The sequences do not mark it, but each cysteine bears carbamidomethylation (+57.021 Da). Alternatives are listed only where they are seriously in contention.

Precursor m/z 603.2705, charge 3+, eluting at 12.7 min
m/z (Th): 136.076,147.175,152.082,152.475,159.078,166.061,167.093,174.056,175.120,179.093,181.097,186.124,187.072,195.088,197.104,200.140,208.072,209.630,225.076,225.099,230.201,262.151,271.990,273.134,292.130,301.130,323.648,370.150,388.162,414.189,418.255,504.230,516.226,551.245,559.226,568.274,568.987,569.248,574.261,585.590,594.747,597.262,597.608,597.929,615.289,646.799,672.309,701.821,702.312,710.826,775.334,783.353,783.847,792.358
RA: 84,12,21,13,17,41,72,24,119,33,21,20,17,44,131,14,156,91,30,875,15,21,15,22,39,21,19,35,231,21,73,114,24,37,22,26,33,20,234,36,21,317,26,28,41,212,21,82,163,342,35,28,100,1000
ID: SHYQVGEGSSNEDSRR (confidence 99%)
PTMs: none | Formula: C71H110N26O30 | Matched intensity: 83% | Backbone bonds with an ion: 9 of 15 | From protein: CASP8-associated protein 2 (CASP8AP2, Q9UKL3) | Residues the ladder does not order: G8-D13, S14-R15
Annotation: 136.076 imm. Y | 159.078 int. GE-CO | 175.120 y1 | 187.072 int. GE | 197.104 a2 | 209.630 y3++ | 225.099 b2 | 273.134 int. HY-CO | 292.130 int. YQ | 301.130 int. HY | 370.150 b3-H2O | 388.162 b3 | 418.255 y3 | 504.230 y9++ | 516.226 b4 | 574.261 y15+++ | 597.262 y11++ | 615.289 b5 | 646.799 y12++ | 672.309 b6 | 701.821 y13-H2O++ | 702.312 y13-NH3++ | 710.826 y13++ | 783.847 y14-NH3++ | 792.358 y14++

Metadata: Origin (species): Homo sapiens. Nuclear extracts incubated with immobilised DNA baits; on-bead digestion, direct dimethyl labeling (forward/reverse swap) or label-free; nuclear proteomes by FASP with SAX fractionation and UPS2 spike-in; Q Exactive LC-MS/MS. Conditions of this sample: treatment: SP1 motif DNA; method: label-free; digestion: trypsin and LysC. Digested with trypsin. The data were collected using HCD fragmentation.